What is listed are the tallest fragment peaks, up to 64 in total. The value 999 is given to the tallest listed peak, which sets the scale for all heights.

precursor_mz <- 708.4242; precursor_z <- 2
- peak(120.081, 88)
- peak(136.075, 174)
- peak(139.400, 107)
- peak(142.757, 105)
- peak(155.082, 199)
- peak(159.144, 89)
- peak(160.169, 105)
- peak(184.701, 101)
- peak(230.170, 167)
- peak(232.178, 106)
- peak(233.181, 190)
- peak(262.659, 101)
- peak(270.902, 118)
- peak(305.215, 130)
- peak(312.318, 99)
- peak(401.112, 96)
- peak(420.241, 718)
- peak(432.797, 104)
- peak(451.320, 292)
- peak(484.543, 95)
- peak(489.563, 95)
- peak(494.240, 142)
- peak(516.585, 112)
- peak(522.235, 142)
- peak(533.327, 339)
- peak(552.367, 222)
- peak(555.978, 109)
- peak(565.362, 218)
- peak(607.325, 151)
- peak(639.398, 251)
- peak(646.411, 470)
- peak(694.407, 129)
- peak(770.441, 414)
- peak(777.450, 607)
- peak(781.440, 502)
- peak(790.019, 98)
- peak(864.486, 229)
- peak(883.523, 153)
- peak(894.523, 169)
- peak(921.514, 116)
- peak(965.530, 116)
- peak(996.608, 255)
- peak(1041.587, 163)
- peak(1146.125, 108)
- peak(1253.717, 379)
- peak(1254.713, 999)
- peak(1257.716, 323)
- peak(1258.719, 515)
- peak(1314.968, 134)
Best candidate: (+304.21)-DLLMSTK(+304.21) [very strong]
Monoisotopic mass: 1414.8351 Da
Precursor mass error: -0.9 ppm
Bonds covered: 6 of 6
Species: Mus musculus
Measured neutral mass: 1414.834 Da
Stretches of unproven order: none
What each peak is:
intact tag: 305.22
b1: 420.24
y1: 451.32
b2: 533.33
y2: 552.37
y3: 639.40
b3: 646.41
y4: 770.44
b4: 777.45
b5: 864.49
y5: 883.52
b6: 965.53
y6: 996.61

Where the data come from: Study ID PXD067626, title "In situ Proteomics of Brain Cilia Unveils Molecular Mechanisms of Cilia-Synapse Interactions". Sample from Mus musculus. Digestion of the proteins employed trypsin. Note that fragmentation was by HCD.